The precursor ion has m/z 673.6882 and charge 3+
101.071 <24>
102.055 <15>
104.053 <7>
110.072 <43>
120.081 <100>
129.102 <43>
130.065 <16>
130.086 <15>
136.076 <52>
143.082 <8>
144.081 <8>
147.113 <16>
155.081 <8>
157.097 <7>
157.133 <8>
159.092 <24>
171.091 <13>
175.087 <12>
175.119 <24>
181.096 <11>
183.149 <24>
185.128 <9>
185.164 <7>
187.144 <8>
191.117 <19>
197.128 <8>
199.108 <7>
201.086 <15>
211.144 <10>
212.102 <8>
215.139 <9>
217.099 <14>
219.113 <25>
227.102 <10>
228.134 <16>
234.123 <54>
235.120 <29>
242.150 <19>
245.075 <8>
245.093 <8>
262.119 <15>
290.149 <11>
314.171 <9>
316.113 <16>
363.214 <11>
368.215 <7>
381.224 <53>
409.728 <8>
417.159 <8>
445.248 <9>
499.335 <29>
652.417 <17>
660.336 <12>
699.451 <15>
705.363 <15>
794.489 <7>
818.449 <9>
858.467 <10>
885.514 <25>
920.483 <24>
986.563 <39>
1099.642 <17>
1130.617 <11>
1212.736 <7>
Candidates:
#1 NFETDEALLTGESLPVRK | 0.90
Modifications: none
Chemical formula: C88H143N23O31
Monoisotopic mass: 2018.0320 Da
Error: +5.3 ppm
Explained intensity: 38%
Bonds covered: 8 of 17
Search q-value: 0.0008
Source protein: P-type Na(+) transporter (ena-1, Q1K506)
Protein's organism: Neurospora crassa
Measured neutral mass: 2018.043 Da
Order taken from the database: N1-F2, E3-A7, G11-E12, S13-L14, P15-R17
Peak annotations: 102.06: E immonium | 120.08: F immonium | 129.10: y1-H2O | 130.09: y1-NH3 | 147.11: y1 | 234.12: a2 | 245.09: b2-NH3 | 262.12: b2 | 314.17: internal EAL | 316.11: internal DEA | 417.16: internal TDEA | 499.34: y4 | 699.45: y6 | 885.51: y8 | 986.56: y9 | 1099.64: y10 | 1212.74: y11

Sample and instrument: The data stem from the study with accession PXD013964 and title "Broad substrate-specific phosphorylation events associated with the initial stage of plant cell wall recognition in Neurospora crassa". The specimen is from Neurospora crassa. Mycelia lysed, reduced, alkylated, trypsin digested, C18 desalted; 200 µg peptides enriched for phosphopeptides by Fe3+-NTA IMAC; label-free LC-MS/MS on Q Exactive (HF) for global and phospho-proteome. Sample details: strain: FGSC 2489; genotype: wild type; medium: Vogel's salts, pre-grown on 2% sucrose; treatment: glucomannodextrins; dose: 2 mM; time: 2 minute. Enzyme: trypsin.